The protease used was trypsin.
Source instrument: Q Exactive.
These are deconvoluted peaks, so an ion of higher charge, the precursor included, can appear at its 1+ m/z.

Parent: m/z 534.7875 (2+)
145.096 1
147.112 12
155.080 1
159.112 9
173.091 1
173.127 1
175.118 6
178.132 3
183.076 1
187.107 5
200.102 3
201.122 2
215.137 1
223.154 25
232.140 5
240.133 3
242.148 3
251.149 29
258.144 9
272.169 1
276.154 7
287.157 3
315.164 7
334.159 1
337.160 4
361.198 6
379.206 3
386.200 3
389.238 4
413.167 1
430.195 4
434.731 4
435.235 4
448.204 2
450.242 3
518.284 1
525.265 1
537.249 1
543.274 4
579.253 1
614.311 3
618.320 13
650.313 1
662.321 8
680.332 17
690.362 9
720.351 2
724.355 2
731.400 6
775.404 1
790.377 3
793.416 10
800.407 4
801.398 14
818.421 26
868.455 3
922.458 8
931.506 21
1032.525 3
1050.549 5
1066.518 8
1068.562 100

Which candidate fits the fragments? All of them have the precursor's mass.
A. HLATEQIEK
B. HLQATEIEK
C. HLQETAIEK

Result: B, HLQATEIEK. Matching the b and y ions to the spectrum gives 9 for A, 13 for B and 11 for C.

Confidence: confident
Explained peaks: 145.096 -> AT-CO internal | 147.112 -> y1+ | 155.080 -> AT-H2O internal | 173.091 -> AT internal | 200.102 -> QA internal | 223.154 -> a2+ | 242.148 -> LQ internal | 251.149 -> b2+ | 258.144 -> y2-H2O+ | 276.154 -> y2+ | 361.198 -> b3-H2O+ | 379.206 -> b3+ | 389.238 -> y3+ | 450.242 -> b4+ | 518.284 -> y4+ | 662.321 -> b6-H2O+ | 680.332 -> b6+ | 690.362 -> y6+ | 775.404 -> b7-H2O+ | 793.416 -> b7+ | 800.407 -> y7-H2O+ | 801.398 -> y7-NH3+ | 818.421 -> y7+ | 922.458 -> b8+ | 931.506 -> y8+ | 1068.562 -> precursor+